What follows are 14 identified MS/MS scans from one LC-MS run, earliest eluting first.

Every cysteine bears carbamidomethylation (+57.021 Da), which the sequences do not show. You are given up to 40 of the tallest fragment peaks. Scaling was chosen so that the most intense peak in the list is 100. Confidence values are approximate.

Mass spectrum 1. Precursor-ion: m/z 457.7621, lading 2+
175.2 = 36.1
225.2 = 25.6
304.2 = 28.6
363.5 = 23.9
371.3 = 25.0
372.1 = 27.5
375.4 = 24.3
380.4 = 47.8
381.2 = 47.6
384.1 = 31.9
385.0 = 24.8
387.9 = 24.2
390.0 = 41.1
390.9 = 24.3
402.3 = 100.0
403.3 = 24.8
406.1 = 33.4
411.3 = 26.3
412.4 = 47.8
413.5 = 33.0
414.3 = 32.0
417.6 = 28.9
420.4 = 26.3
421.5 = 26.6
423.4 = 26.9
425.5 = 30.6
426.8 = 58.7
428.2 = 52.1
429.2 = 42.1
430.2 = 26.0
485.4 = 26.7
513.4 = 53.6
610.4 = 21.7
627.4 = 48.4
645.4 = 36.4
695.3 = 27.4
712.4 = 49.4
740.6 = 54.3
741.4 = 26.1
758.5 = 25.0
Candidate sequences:
* RLNEGGLR, 95%
Formula: C37H67N15O12; Backbone bonds with an ion: 5 of 7; Precursor neutral mass: 913.510 Da
Annotated peaks:
m/z 175.2: y1
m/z 402.3: y4
m/z 403.3: y4 13C
m/z 485.4: a4
m/z 513.4: b4
m/z 627.4: b6
m/z 645.4: y6
m/z 740.6: b7
m/z 758.5: y7

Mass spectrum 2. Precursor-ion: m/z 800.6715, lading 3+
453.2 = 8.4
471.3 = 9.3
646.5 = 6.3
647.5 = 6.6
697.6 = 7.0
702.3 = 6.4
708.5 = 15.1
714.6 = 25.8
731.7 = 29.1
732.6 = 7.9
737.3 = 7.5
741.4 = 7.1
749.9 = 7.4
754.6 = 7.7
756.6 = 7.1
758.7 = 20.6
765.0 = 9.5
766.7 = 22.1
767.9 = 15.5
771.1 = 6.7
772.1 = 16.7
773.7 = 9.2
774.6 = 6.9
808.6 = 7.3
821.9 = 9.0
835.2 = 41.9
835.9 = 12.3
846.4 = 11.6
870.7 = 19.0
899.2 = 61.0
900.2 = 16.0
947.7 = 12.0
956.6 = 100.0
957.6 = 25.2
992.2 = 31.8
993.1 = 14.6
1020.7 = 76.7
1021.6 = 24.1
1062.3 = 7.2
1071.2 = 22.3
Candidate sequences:
* DGSTGADGASTSSSSSAKPNEDSER, 90%
Formula: C90H146N30O47; Backbone bonds with an ion: 9 of 24; Precursor neutral mass: 2398.993 Da
Annotated peaks:
m/z 697.6: y13 2+
m/z 714.6: y22 3+
m/z 835.2: y16 2+
m/z 846.4: y7
m/z 870.7: y17 2+
m/z 899.2: y18 2+
m/z 956.6: y19 2+
m/z 992.2: y20 2+
m/z 1020.7: y21 2+
m/z 1071.2: y22 2+

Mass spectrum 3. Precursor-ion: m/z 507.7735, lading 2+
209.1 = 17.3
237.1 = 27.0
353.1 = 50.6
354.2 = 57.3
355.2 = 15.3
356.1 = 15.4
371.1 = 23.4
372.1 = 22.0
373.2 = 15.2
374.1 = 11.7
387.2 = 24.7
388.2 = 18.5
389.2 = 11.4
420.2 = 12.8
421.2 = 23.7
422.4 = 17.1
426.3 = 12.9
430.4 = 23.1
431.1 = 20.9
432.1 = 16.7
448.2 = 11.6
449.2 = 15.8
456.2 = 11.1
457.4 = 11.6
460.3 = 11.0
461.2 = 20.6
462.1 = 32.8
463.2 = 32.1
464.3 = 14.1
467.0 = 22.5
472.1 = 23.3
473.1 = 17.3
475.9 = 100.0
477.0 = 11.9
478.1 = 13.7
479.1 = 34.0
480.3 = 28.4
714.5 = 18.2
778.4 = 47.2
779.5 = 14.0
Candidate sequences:
* HVTEM[Oxidation]LLR, 85%
Formula: C43H75N13O13S; Backbone bonds with an ion: 1 of 7; Precursor neutral mass: 1013.532 Da
Annotated peaks:
m/z 209.1: a2
m/z 237.1: b2
m/z 449.2: b4-H2O
m/z 778.4: y6
m/z 779.5: y6 13C

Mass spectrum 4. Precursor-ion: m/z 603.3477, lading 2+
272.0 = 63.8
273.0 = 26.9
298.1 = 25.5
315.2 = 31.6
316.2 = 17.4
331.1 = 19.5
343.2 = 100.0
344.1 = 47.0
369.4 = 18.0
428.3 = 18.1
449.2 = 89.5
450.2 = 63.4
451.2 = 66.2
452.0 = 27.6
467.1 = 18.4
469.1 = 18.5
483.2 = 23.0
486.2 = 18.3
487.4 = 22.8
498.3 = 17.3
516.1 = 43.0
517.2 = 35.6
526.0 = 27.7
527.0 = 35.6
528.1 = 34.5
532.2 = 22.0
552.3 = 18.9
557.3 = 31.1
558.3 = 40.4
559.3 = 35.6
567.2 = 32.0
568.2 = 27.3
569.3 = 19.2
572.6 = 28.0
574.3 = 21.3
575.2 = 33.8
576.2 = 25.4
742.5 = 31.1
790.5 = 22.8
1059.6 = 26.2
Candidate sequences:
* VIRYPLTTDK, 90%
Formula: C55H92N14O16; Backbone bonds with an ion: 5 of 9; Precursor neutral mass: 1204.681 Da
Annotated peaks:
m/z 315.2: b5 2+
m/z 369.4: b3
m/z 532.2: b4
m/z 742.5: b6
m/z 1059.6: b9

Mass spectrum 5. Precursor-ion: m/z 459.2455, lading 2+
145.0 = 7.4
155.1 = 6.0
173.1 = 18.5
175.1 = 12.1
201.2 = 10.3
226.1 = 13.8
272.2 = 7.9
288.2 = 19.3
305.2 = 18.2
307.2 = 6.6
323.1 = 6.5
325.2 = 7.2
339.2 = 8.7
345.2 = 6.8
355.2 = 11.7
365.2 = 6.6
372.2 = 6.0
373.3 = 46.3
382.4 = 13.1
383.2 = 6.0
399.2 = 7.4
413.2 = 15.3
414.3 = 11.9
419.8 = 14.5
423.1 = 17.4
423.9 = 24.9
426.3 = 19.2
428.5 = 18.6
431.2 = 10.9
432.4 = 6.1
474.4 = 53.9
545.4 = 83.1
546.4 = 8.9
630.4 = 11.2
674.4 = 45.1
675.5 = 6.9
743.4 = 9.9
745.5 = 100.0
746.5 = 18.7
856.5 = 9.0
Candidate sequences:
* ATAEAWIR, 99%
Formula: C41H64N12O12; Backbone bonds with an ion: 7 of 7; Precursor neutral mass: 916.476 Da
Annotated peaks:
m/z 145.0: a2
m/z 155.1: b2-H2O
m/z 173.1: b2
m/z 175.1: y1
m/z 226.1: b3-H2O
m/z 288.2: y2
m/z 345.2: a4
m/z 355.2: b4-H2O
m/z 373.3: b4
m/z 423.9: y7 2+
m/z 426.3: b5-H2O
m/z 474.4: y3
m/z 545.4: y4
m/z 546.4: y4 13C
m/z 630.4: b6
m/z 674.4: y5
m/z 675.5: y5 13C
m/z 743.4: b7
m/z 745.5: y6
m/z 746.5: y6 13C

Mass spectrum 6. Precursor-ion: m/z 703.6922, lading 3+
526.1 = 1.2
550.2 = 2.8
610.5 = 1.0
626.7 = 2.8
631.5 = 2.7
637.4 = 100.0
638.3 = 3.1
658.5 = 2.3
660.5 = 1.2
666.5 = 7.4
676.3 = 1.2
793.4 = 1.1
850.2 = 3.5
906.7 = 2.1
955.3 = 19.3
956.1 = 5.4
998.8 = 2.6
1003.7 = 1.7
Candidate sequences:
* ISPLNGVHGM[Oxidation]IDSNPEALTK, 90%
Formula: C90H149N25O31S; Backbone bonds with an ion: 5 of 19; Precursor neutral mass: 2108.055 Da
Annotated peaks:
m/z 637.4: y18 3+ or y12-H2O 2+
m/z 658.5: y6
m/z 850.2: y16 2+
m/z 906.7: y17 2+
m/z 955.3: y18 2+
m/z 998.8: y19 2+

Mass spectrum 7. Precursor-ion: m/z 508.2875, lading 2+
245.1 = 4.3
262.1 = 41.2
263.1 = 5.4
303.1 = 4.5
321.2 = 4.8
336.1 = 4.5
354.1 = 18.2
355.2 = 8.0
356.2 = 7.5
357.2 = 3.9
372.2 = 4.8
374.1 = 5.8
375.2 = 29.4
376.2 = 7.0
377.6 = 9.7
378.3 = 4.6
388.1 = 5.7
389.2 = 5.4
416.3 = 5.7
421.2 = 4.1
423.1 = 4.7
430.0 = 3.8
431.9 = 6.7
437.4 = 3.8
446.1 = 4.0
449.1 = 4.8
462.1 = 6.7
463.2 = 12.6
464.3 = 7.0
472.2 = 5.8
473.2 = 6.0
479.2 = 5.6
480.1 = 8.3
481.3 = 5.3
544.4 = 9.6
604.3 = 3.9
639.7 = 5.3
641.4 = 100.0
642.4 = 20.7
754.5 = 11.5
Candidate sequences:
* FNLPGALQR, 98%
Formula: C46H74N14O12; Backbone bonds with an ion: 4 of 8; Precursor neutral mass: 1014.560 Da
Annotated peaks:
m/z 245.1: b2-NH3
m/z 262.1: b2
m/z 321.2: y6 2+
m/z 375.2: b3
m/z 376.2: b3 13C
m/z 377.6: y7 2+
m/z 416.3: y3
m/z 472.2: b4
m/z 544.4: y5
m/z 641.4: y6
m/z 642.4: y6 13C
m/z 754.5: y7

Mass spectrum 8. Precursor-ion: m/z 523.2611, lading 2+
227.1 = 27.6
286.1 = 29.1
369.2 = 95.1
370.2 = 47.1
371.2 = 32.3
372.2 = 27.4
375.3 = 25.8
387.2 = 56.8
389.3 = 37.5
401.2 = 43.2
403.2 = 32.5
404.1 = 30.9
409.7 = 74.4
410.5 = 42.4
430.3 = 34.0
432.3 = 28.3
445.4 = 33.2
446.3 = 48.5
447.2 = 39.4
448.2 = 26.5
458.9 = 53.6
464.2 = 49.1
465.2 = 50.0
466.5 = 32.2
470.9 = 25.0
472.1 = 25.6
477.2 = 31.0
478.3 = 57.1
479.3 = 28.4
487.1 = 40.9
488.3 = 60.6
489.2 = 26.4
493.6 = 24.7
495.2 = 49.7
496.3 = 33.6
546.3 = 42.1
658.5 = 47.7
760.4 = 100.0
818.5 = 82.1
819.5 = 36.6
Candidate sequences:
* [Acetyl]-SGVDVEELR, 90%
Formula: C43H72N12O18; Backbone bonds with an ion: 5 of 8; Precursor neutral mass: 1044.508 Da
Annotated peaks:
m/z 286.1: b3
m/z 401.2: b4
m/z 430.3: y7 2+
m/z 458.9: y8 2+
m/z 546.3: y4
m/z 760.4: y6

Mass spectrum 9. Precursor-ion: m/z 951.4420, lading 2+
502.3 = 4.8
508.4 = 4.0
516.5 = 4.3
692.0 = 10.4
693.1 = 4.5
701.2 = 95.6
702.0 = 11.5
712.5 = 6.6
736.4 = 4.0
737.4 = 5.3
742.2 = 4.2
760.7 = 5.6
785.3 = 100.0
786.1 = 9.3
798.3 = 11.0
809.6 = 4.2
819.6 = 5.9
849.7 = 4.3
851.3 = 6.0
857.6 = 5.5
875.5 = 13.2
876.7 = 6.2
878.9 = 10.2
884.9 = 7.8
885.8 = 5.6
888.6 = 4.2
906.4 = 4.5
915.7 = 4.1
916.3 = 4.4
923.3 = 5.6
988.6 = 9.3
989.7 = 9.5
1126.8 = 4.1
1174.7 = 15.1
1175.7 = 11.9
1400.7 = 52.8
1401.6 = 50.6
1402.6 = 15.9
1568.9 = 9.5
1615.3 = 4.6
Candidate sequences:
* FGEPAPEGELDEDEVLR, 99%
Formula: C82H124N20O32; Backbone bonds with an ion: 8 of 16; Precursor neutral mass: 1900.869 Da
Annotated peaks:
m/z 502.3: b5
m/z 516.5: y4
m/z 692.0: y12-H2O 2+
m/z 701.2: y12 2+
m/z 736.4: y13 2+
m/z 785.3: y14 2+
m/z 849.7: y15 2+
m/z 857.6: y7-H2O
m/z 875.5: y7
m/z 876.7: y7 13C
m/z 988.6: y8
m/z 1174.7: y10
m/z 1175.7: y10 13C
m/z 1400.7: y12
m/z 1401.6: y12 13C
m/z 1568.9: y14

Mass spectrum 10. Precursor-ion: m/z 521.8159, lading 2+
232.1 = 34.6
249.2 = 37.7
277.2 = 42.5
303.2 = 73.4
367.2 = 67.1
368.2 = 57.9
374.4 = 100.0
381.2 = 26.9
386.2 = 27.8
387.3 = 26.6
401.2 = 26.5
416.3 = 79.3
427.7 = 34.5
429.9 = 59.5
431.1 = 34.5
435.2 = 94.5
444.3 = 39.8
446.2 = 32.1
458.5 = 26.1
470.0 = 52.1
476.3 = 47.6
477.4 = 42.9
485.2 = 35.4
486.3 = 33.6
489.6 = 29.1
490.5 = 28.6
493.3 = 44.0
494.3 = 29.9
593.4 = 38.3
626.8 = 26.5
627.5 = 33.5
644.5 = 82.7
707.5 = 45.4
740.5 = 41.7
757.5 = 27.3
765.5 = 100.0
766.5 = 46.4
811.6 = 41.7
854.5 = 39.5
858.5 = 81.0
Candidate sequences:
* AITLEVLAGR, 99%
Formula: C46H83N13O14; Backbone bonds with an ion: 6 of 9; Precursor neutral mass: 1041.617 Da
Annotated peaks:
m/z 232.1: y2
m/z 303.2: y3
m/z 381.2: b4-H2O
m/z 416.3: y4
m/z 429.9: y8 2+
m/z 627.5: b6
m/z 644.5: y6
m/z 740.5: b7
m/z 757.5: y7
m/z 811.6: b8
m/z 858.5: y8

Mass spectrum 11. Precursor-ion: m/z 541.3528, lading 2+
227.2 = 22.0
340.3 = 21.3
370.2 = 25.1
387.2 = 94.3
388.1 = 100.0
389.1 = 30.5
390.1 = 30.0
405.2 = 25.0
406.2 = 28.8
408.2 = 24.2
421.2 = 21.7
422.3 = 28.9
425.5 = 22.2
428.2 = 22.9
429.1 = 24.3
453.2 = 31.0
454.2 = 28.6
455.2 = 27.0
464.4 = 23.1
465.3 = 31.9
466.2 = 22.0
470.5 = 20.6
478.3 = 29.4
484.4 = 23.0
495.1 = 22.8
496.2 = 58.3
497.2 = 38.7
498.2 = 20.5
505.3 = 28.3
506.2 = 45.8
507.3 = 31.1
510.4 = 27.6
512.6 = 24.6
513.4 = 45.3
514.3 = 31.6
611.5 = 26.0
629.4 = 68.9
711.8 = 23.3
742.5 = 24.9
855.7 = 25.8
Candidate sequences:
* LLLIGTPGIGK, 99%
Formula: C51H92N12O13; Backbone bonds with an ion: 5 of 10; Precursor neutral mass: 1080.691 Da
Annotated peaks:
m/z 227.2: b2
m/z 340.3: b3
m/z 425.5: a4
m/z 428.2: y9 2+
m/z 453.2: b4
m/z 510.4: b5
m/z 611.5: b6
m/z 629.4: y7
m/z 742.5: y8
m/z 855.7: y9

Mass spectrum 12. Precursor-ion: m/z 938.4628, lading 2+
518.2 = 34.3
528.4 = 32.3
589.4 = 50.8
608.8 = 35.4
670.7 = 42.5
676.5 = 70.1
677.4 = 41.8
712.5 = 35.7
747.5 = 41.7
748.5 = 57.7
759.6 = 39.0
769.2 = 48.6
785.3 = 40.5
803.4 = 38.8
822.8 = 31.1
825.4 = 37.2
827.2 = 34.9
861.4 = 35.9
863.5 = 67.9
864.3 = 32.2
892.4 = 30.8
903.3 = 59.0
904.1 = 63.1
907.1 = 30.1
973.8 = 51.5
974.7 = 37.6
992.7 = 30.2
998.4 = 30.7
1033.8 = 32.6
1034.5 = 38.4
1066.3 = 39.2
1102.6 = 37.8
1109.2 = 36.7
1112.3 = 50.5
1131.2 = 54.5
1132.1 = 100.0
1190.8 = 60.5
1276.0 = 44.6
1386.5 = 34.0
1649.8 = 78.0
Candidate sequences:
* NISEDQSEILASAEELK, 90%
Formula: C78H130N20O33; Backbone bonds with an ion: 6 of 16; Precursor neutral mass: 1874.911 Da
Annotated peaks:
m/z 518.2: y4
m/z 589.4: y5
m/z 676.5: y6
m/z 747.5: y7
m/z 903.3: b8
m/z 973.8: y9
m/z 974.7: y9 13C
m/z 1102.6: y10

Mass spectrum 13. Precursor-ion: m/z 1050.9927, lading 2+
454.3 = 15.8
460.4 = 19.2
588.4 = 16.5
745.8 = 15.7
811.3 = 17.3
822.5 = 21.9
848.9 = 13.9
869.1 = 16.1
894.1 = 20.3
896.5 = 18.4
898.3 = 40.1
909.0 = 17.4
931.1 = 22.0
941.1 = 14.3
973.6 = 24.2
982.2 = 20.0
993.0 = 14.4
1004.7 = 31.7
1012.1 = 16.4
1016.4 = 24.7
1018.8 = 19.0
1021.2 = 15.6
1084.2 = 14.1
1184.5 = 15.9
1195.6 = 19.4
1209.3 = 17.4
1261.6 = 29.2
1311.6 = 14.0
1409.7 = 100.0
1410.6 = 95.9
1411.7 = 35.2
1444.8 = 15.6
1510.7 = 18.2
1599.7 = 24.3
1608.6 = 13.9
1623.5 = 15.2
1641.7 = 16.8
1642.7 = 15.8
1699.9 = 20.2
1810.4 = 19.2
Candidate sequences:
* CIETSTPYVDLSFQPSEK, 90%
Formula: C92H141N21O33S; Backbone bonds with an ion: 5 of 17; Precursor neutral mass: 2099.971 Da
Annotated peaks:
m/z 460.4: y4
m/z 588.4: y5
m/z 822.5: y7
m/z 1261.6: b11-H2O
m/z 1409.7: y12
m/z 1410.6: y12 13C
m/z 1510.7: y13
m/z 1641.7: b14
m/z 1642.7: b14 13C

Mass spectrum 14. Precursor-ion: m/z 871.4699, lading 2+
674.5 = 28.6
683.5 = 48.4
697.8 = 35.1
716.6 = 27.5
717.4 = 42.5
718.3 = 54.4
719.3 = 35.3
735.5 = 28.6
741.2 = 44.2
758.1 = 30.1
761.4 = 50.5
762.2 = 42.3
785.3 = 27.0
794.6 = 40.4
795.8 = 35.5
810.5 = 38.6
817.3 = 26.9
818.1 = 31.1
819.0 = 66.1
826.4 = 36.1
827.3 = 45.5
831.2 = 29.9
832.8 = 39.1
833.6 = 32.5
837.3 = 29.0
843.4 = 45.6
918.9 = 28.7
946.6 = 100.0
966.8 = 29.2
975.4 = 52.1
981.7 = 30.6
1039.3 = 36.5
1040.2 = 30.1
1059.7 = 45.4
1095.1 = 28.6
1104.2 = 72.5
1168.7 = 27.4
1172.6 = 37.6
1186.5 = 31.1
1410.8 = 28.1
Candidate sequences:
* IVDEILLNASDNIANK, 90%
Formula: C75H128N20O27; Backbone bonds with an ion: 7 of 15; Precursor neutral mass: 1740.925 Da
Annotated peaks:
m/z 674.5: y6
m/z 683.5: b6
m/z 761.4: y7
m/z 832.8: y8
m/z 946.6: y9
m/z 981.7: b9
m/z 1059.7: y10
m/z 1172.6: y11
m/z 1410.8: b13

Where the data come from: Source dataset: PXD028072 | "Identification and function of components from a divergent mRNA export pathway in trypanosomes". Species of origin: Trypanosoma cruzi Dm28c. Recorded for this sample: strain: Dm28c; genotype: wild type. Proteins were subjected to digestion with trypsin. Analysis was carried out on LTQ Orbitrap XL ETD. Fragments were measured at unit resolution, so match them within 0.5 m/z.